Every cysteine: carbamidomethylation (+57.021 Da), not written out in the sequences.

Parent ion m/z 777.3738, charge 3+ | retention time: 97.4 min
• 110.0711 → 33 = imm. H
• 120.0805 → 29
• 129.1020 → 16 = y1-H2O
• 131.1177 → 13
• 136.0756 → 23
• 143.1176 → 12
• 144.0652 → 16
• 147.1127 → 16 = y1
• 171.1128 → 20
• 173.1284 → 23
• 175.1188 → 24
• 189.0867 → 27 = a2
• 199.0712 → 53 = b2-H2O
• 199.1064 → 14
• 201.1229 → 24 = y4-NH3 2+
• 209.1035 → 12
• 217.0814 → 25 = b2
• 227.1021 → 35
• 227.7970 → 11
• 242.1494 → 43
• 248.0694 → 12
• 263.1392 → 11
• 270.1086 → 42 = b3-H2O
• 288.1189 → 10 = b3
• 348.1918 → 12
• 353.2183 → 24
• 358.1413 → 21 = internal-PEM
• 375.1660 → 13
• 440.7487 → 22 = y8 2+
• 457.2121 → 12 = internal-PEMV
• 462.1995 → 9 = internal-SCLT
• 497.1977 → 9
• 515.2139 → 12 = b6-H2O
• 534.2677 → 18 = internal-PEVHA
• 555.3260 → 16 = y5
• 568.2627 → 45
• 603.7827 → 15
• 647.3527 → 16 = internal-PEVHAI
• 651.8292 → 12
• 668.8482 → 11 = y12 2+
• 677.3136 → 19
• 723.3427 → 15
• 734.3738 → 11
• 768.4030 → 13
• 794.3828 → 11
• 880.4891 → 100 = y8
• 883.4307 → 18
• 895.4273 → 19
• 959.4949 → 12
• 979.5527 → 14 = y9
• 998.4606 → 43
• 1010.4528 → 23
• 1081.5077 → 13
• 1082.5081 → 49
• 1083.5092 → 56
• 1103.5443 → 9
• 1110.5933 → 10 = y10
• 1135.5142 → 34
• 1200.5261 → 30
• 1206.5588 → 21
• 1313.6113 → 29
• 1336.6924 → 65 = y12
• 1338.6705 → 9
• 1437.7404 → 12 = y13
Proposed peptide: DTASSASCLTPEMVPEVHAISK (confidence 90%)
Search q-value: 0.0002 | Species: Mus musculus | Precursor neutral mass: 2329.100 Da

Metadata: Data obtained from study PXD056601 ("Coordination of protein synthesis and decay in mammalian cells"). The origin of the sample is Mus musculus. Protease used: trypsin. These are HCD spectra acquired on Orbitrap Exploris 480.